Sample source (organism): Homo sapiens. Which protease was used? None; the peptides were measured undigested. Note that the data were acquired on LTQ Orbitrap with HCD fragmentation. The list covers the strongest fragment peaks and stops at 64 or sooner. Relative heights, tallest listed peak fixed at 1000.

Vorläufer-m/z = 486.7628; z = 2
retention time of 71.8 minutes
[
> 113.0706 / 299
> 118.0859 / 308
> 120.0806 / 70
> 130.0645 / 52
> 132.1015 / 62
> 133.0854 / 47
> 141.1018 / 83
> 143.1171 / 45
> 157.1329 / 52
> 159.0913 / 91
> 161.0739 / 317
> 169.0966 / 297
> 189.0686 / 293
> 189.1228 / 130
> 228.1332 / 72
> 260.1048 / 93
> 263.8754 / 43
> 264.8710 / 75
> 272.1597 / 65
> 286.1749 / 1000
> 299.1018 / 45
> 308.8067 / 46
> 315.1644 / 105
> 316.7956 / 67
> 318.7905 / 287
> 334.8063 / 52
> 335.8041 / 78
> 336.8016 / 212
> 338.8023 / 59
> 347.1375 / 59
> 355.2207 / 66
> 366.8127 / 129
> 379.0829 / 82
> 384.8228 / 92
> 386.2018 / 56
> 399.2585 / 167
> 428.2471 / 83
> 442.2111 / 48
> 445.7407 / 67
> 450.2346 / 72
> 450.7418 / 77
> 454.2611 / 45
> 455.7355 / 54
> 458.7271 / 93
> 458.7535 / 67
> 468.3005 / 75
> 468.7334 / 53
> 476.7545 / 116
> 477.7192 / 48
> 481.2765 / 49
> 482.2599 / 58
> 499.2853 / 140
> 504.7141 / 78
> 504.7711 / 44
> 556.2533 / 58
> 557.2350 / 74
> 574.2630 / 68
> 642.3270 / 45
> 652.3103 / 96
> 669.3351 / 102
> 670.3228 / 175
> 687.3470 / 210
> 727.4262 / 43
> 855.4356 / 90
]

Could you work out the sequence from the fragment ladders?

In neutral form, the 2+ precursor at m/z 486.7628 has a mass of 971.511 Da.

y ladder, read from the C-terminal end, beginning with water plus a proton (19.018):
y1 118.0859: +99.0681 = V
y2 189.1228: +71.0369 = A
y3 286.1749: +97.0521 = P
y4 399.2585: +113.0836 = L/I
From the last y ion to the whole peptide (MH+): 573.26 = an unread stretch

b series, N-terminal residue first, counted from a proton (1.007):
b2 189.0686: +188.0613 = a gap that fits G + M, or S + T (order open)
b3 260.1048: +71.0362 = A
b4 347.1375: +87.0327 = S
b6 574.2630: +227.1255 = a gap that fits A + R, or L/I + N, or Q + V (order open)
b7 687.3470: +113.0840 = L/I
b9 855.4356: +168.0886 = a gap that fits A + P (order open)
MH+ - H2O - last b ion: 99.07 = V

These steps get as far as {188.0613}AS{227.1255}LPAV, leaving the gaps open. Each L may be isoleucine.

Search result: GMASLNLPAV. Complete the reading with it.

188.0613: GM, 188.062 by calculation
227.1255: LN, 227.127 by calculation
The whole peptide comes to 971.511 Da, against 971.511 measured.

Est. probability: 0.99
Peak identities:
| m/z | ion |
|---|---|
| 118.0859 | y1 |
| 141.1018 | int(PA-CO) |
| 161.0739 | a2 |
| 169.0966 | int(PA) |
| 189.0686 | b2 |
| 189.1228 | y2 |
| 228.1332 | int(LN) |
| 260.1048 | b3 |
| 272.1597 | int(ASL) |
| 286.1749 | y3 |
| 315.1644 | int(SLN) |
| 347.1375 | b4 |
| 386.2018 | int(ASLN) |
| 399.2585 | y4 |
| 428.2471 | int(SLNL) |
| 442.2111 | b5-H2O |
| 556.2533 | b6-H2O |
| 557.2350 | b6-NH3 |
| 574.2630 | b6 |
| 669.3351 | b7-H2O |
| 670.3228 | b7-NH3 |
| 687.3470 | b7 |
| 855.4356 | b9 |